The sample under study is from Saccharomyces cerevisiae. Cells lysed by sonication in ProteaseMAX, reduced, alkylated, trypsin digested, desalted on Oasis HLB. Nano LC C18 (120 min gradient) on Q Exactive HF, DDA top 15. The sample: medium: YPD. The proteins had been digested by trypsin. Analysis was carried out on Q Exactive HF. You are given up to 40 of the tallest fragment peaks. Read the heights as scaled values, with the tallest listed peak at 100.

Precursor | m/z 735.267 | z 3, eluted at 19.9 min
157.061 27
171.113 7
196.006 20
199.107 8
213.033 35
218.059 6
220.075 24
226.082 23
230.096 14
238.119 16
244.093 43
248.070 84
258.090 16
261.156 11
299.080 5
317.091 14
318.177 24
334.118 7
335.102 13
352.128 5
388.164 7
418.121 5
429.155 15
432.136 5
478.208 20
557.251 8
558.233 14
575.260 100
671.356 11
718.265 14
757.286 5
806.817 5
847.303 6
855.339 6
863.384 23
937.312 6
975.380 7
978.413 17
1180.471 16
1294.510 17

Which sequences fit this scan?
SC(cam)SC(cam)PTGC(cam)NSDDKC(cam)PC(cam)GNK
Conf.: 99%
Other possibilities: none found

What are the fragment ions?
{"internal-PT-CO": 171.113, "internal-PT": 199.107, "internal-GC(cam)": 218.059, "a2": 220.075, "internal-C(cam)P-CO": 230.096, "b2": 248.070, "internal-C(cam)P": 258.090, "y2": 261.156, "b3-H2O": 317.091, "y3": 318.177, "b3": 335.102, "internal-C(cam)PC(cam)": 418.121, "internal-PC(cam)GN": 429.155, "internal-NSDD": 432.136, "y4": 478.208, "y5-NH3": 558.233, "y5": 575.260, "y6-NH3": 718.265, "y14 2+": 806.817, "y15 2+": 855.339, "y7": 863.384, "y8": 978.413, "y10": 1180.471, "y11": 1294.510}

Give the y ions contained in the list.
y2, y3, y4, y5, y7, y8, y10, y11, y14 and y15.

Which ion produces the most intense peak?
The annotation at m/z 575.260 is y5, which stands for the last 5 residues (PCGNK), charge 1+.

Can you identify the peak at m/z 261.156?
m/z 261.156 is labelled y2, which refers to the last 2 residues (NK), charge 1+.

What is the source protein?
Copper metallothionein 1-1 (CUP1-1, P0CX80), residues 31 to 49.